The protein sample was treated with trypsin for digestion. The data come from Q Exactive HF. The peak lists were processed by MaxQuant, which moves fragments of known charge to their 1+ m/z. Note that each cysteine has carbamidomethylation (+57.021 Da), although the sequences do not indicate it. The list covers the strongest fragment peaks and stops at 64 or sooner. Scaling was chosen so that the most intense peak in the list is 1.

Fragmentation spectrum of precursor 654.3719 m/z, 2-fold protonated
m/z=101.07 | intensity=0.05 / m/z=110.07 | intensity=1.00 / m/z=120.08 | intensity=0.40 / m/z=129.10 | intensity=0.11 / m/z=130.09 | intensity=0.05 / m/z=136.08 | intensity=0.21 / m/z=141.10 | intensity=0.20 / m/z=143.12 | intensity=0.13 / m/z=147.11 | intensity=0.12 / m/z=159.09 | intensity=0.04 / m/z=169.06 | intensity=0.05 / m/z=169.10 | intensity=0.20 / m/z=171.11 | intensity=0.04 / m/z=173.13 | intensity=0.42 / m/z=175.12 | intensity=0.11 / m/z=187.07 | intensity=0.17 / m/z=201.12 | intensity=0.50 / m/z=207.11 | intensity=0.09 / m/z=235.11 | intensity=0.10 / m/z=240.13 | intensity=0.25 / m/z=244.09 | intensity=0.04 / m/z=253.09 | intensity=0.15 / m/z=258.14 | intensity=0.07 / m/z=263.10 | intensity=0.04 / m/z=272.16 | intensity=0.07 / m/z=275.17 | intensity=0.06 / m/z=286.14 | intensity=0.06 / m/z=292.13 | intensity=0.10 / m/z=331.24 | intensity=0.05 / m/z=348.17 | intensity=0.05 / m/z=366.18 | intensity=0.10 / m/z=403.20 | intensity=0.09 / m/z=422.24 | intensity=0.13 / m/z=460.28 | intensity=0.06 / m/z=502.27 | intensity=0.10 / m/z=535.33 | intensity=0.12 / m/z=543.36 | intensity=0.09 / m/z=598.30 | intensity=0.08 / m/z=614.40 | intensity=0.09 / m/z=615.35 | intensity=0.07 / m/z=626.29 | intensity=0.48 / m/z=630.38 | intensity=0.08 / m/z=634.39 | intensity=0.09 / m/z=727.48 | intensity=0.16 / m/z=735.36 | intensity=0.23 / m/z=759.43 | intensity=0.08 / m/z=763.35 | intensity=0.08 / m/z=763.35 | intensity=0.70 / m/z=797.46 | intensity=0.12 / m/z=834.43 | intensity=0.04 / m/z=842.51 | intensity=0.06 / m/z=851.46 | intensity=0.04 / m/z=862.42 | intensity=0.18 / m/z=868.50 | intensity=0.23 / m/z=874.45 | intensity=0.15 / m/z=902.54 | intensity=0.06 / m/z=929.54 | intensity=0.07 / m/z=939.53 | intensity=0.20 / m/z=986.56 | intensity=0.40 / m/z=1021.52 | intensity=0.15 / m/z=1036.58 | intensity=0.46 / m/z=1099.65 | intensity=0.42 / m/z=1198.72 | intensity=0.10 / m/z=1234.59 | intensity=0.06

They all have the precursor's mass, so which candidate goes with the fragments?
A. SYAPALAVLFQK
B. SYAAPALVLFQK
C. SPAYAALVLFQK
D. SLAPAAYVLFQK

D, sequence SLAPAAYVLFQK. b and y ions matched in the spectrum: 5 for A, 5 for B, 5 for C and 11 for D.

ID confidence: 99%
Assignments:
* 201.12 = b2
* 1036.58 = y9
* 173.13 = a2
* 120.08 = Imm-F
* 240.13 = APA internal
* 868.50 = y7
* 136.08 = Imm-Y
* 939.53 = y8
* 422.24 = y3
* 797.46 = y6
* 147.11 = y1
* 535.33 = y4
* 129.10 = y1-H2O
* 502.27 = PAAYV internal
* 634.39 = y5
* 403.20 = PAAY internal
* 272.16 = b3
* 615.35 = PAAYVL internal
* 258.14 = y2-NH3
* 275.17 = y2
* 130.09 = y1-NH3
* 101.07 = Imm-Q
* 851.46 = y7-NH3